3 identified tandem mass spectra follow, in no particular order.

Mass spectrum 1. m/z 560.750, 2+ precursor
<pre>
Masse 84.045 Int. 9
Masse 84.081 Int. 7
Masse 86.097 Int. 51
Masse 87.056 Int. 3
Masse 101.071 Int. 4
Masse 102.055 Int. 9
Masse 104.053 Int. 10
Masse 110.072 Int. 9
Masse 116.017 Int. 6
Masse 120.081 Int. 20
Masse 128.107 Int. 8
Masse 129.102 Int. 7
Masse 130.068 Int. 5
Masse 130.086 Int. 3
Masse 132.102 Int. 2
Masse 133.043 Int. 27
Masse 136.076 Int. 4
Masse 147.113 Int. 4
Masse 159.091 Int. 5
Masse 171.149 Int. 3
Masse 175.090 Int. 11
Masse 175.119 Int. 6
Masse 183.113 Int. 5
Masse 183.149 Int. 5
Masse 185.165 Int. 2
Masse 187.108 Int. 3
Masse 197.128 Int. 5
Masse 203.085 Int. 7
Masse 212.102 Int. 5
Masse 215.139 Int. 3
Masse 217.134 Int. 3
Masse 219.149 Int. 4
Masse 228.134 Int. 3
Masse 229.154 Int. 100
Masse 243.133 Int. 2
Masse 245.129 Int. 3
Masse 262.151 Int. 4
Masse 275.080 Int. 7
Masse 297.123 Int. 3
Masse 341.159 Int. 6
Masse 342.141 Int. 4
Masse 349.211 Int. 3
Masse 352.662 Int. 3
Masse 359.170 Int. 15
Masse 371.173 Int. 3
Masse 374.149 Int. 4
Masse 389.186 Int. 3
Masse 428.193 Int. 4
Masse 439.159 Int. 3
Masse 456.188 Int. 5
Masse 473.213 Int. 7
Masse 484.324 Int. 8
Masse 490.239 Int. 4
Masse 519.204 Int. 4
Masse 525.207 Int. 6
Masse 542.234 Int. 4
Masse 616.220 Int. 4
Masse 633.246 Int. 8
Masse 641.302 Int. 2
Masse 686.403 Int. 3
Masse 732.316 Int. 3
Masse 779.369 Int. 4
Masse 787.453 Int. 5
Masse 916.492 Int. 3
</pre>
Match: NPFNC(+57.02)VC(+57.02)PL
P(correct): 0.99
Chemical formula: C48H73N13O14S2
Observed mass: 1119.485 Da
Order taken from the database: N1-P2
Assigned peaks: immonium L/I (86.097), a1 (87.056), immonium F (120.081), y1 (132.102), immonium C(cam) (133.043), b2 (212.102), PF-CO internal (217.134), y2 (229.154), PF internal (245.129), NC(+57.02) internal (275.080), b3-H2O (341.159), b3-NH3 (342.141), b3 (359.170), y3-H2O (371.173), NC(+57.02)V internal (374.149), y3 (389.186), b4-NH3 (456.188), b4 (473.213), PFNC(+57.02) internal (519.204), b5-NH3 (616.220), b5 (633.246), b6 (732.316)

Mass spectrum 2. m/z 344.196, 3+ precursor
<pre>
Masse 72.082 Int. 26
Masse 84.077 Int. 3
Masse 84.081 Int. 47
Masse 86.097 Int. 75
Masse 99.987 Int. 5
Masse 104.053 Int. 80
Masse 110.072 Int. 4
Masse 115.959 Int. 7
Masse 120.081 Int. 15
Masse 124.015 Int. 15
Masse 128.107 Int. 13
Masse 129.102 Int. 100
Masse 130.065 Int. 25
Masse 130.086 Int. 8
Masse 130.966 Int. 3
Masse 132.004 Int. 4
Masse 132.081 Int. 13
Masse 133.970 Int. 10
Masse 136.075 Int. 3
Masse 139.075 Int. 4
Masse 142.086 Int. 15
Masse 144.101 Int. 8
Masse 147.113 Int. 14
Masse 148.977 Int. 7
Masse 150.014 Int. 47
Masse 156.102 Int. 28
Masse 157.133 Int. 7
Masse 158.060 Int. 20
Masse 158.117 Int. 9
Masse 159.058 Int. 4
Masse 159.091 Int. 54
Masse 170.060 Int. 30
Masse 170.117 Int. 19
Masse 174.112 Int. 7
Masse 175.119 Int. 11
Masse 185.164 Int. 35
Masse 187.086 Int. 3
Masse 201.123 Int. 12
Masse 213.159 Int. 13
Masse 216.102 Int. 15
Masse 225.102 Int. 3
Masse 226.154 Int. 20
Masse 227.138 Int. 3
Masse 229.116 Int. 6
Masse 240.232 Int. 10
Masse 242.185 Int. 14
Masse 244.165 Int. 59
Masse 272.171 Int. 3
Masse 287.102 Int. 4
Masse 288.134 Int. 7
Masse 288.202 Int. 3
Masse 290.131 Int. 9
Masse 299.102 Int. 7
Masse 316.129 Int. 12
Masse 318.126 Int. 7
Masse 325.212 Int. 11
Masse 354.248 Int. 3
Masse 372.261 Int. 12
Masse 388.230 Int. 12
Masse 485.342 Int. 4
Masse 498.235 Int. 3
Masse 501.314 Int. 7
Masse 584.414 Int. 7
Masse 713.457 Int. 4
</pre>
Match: MWEVLKPK
P(correct): 0.95
Chemical formula: C49H79N11O11S
Observed mass: 1029.566 Da
Order taken from the database: M1-W2
Assigned peaks: immonium V (72.082), immonium K-NH3 (84.081), immonium L/I (86.097), immonium M (104.053), y1-H2O (129.102), y1-NH3 (130.086), y1 (147.113), immonium W (159.091), y2-H2O (226.154), y2-NH3 (227.138), y2 (244.165), a2 (290.131), b2 (318.126), y3-H2O (354.248), y3 (372.261), y4 (485.342), y5 (584.414), y6 (713.457)

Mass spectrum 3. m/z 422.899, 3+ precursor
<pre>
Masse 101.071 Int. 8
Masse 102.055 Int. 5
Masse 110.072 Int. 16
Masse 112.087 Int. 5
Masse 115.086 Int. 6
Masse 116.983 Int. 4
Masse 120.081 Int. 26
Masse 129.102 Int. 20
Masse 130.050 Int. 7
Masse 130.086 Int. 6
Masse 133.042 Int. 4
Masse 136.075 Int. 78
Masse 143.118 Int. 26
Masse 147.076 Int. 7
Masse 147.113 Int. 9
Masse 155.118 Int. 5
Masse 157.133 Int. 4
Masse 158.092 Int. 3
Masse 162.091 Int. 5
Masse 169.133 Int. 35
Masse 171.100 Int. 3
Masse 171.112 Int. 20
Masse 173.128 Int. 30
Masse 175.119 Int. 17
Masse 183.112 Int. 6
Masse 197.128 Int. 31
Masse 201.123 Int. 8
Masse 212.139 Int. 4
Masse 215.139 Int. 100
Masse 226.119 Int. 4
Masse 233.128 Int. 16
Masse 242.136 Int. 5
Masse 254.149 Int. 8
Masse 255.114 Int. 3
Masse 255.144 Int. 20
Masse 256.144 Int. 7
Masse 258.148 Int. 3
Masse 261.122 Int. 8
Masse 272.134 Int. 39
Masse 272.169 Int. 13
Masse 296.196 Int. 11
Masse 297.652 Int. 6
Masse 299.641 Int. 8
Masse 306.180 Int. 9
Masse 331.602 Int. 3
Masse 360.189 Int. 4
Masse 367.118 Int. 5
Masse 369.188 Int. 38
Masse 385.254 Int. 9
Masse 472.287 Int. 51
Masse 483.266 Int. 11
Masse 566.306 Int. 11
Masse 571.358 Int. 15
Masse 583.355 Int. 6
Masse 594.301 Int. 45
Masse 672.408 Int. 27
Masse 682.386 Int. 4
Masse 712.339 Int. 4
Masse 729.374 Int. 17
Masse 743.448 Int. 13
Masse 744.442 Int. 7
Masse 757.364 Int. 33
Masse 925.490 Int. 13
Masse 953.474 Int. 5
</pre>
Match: RDPPQYPVVPV
P(correct): 0.99
Chemical formula: C59H91N15O16
Observed mass: 1265.675 Da
Order taken from the database: R1-D2, P4-Q5, P7-V8, P10-V11
Assigned peaks: immonium Q (101.071), immonium R-NH3 (112.087), immonium Y (136.075), y2-H2O (197.128), y2 (215.139), b2 (272.134), y3-H2O (296.196), b5^2 (297.652), YPV internal (360.189), b3 (369.188), b10-H2O^2 (566.306), b5 (594.301), b6 (757.364), a8 (925.490), b8 (953.474)

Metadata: organism=Homo sapiens. Proteolysis was carried out with trypsin. These are HCD spectra acquired on Q Exactive.